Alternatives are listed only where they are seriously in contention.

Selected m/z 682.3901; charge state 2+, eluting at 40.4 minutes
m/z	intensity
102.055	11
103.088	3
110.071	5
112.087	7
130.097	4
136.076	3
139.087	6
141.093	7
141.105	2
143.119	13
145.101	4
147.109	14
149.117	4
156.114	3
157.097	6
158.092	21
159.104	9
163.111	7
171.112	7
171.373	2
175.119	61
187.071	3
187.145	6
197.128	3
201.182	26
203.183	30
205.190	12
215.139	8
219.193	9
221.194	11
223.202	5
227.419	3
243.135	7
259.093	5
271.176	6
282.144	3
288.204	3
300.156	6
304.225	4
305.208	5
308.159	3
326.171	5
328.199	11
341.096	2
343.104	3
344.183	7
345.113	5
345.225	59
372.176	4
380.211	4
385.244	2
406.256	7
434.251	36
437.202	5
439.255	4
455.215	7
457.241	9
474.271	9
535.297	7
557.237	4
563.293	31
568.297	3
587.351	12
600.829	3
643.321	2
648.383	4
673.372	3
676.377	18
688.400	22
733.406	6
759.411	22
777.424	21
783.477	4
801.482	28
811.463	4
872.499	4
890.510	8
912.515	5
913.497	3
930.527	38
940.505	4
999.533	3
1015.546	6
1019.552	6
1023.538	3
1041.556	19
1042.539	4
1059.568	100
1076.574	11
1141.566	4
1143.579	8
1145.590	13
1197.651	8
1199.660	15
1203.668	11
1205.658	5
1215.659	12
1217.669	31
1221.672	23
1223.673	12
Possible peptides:
1. [+304.2054]-EELTLEGIR | 99%
Mods: an iTRAQ 8-plex tag on the N-terminus; Formula: C52[13C]7H102N15[15N]O20; Precursor error: -0.4 ppm; Intensity explained: 51%; Bond coverage: 8 of 8; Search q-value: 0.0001; Measured neutral mass: 1362.766 Da; Order not fixed by the main ion series: none
Peaks accounted for: 175.12 [y1]; 288.20 [y2]; 345.23 [y3]; 474.27 [y4]; 587.35 [y5]; 688.40 [y6]; 801.48 [y7]; 930.53 [y8]; 434.25 [b1]; 563.29 [b2]; 676.38 [b3]; 777.42 [b4]; 890.51 [b5]; 1019.55 [b6]; 1076.57 [b7]; 158.09 [y1-NH3]; 271.18 [y2-NH3]; 328.20 [y3-NH3]; 457.24 [y4-NH3]; 783.48 [y7-H2O]; 912.52 [y8-H2O]; 913.50 [y8-NH3]; 759.41 [b4-H2O]; 872.50 [b5-H2O]; 406.26 [a1]; 535.30 [a2]; 648.38 [a3]; 673.37 [p-H2O++]; 143.12 [internal GI-CO]; 171.11 [internal GI]; 187.07 [internal EG]; 187.15 [internal LT-CO]; 197.13 [internal LT-H2O]; 215.14 [internal LT]; 243.14 [internal EL]; 282.14 [internal LEG-H2O]; 300.16 [internal LEG]; 326.17 [internal ELT-H2O]; 344.18 [internal ELT]; 102.06 [imm E]; 112.09 [imm R-NH3]

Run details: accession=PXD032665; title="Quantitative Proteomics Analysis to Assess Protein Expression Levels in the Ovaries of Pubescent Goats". Taxonomy: Capra hircus. The sample: strain: Anhui white goat; material: ovary; itraq mix: prepubertal and pubertal ovaries. Protease used: trypsin. Tandem mass spectra were obtained on Q Exactive HF.